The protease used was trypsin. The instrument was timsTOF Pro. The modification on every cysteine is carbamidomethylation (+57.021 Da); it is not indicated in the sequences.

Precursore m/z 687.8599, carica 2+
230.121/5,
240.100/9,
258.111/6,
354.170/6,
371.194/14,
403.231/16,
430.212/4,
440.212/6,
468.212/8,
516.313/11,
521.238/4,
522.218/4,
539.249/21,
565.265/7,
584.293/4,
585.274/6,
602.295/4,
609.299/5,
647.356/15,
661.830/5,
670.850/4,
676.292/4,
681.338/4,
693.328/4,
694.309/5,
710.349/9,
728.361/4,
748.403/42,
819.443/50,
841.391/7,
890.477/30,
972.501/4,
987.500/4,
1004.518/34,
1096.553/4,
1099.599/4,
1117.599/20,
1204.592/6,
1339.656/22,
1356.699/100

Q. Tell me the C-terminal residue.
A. That is lysine (K).

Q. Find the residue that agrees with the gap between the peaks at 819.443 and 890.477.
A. Subtraction gives 71.034, which matches the residue mass of alanine (A) (71.037).

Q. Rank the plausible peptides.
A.
  QELNAATMLGQAK | very strong

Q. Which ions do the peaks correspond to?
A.
b2-H2O: 240.100
b2: 258.111
b3-NH3: 354.170
b3: 371.194
y4: 403.231
int MLGQ: 430.212
b4-NH3: 468.212
y5: 516.313
b5-NH3: 539.249
b6-H2O: 609.299
y6: 647.356
b7-H2O: 710.349
b7: 728.361
y7: 748.403
y8: 819.443
b8-H2O: 841.391
y9: 890.477
y10-NH3: 987.500
y10: 1004.518
y11-H2O: 1099.599
y11: 1117.599

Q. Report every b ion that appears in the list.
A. b2, b3 and b7.

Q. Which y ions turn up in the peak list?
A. y4, y5, y6, y7, y8, y9, y10 and y11.